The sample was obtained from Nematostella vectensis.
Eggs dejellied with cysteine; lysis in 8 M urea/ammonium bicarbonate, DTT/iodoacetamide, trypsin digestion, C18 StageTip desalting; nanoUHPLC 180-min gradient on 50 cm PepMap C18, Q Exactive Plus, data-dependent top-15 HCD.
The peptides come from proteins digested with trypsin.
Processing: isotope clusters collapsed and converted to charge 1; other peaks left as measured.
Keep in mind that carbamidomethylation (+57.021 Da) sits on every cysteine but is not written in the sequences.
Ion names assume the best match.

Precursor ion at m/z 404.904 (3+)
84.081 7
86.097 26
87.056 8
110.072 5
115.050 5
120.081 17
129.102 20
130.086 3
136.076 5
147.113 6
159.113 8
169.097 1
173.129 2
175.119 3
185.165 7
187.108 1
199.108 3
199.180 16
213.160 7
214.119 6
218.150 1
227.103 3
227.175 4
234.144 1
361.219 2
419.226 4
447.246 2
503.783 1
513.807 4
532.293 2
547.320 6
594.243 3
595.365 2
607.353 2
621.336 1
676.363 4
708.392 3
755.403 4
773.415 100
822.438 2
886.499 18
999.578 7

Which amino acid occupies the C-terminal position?
The residue is lysine (K).

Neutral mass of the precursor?
First m/z − 1.00728, then × 3: 1211.690 Da.

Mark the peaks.
773.415 y7, 86.097 imm L/I, 129.102 y1-H2O, 886.499 y8, 199.180 int(LL-CO), 87.056 a2, 213.160 int(VL), 999.578 y9, 84.081 imm K-NH3, 185.165 int(VL-CO), 214.119 b3, 147.113 y1, 547.320 y5, 115.050 b2, 755.403 y7-H2O, 676.363 y6, 227.175 int(LL), 419.226 y4, 130.086 y1-NH3, 227.103 int(PE), 199.108 int(PE-CO), 234.144 y2

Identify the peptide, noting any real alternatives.
GGVLLPEKGQSK, probability 0.99

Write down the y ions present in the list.
y1, y2, y4, y5, y6, y7, y8 and y9.

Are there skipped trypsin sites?
Cleavage was missed after K8, for a total of 1.